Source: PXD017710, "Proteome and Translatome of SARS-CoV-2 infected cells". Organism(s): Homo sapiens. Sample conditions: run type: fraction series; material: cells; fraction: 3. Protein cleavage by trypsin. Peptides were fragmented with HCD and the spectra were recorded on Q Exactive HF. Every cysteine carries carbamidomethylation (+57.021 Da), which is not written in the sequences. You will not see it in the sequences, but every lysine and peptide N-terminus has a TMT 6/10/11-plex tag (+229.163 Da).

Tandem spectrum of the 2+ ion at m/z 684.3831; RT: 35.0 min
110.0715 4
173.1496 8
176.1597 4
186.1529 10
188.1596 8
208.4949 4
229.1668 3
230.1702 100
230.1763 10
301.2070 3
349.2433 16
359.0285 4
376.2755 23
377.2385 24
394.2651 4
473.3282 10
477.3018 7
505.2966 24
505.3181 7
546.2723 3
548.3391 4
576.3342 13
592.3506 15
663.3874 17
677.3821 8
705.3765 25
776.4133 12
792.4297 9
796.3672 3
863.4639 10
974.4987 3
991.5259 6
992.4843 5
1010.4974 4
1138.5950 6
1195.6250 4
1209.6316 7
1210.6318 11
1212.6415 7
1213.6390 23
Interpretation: FQAEASEK, near certain, 99%
Elemental formula: C55[13C]8H100N12[15N]2O19
Calculated mass: 1366.7498 Da
Intensity explained: 70%
Bonds covered: 7 of 7
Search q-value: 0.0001
Protein's organism: Homo sapiens
Observed mass: 1366.752 Da
Residues whose order the peaks leave open: none
Peak assignments: intact tag (230.1702) | a1+ (349.2433) | y1+ (376.2755) | b1+ (377.2385) | a2+ (477.3018) | b2+ (505.2966) | y2+ (505.3181) | a3+ (548.3391) | b3+ (576.3342) | y3+ (592.3506) | y4+ (663.3874) | a4+ (677.3821) | b4+ (705.3765) | b5+ (776.4133) | y5+ (792.4297) | y6+ (863.4639) | y7-NH3+ (974.4987) | y7+ (991.5259) | b7+ (992.4843)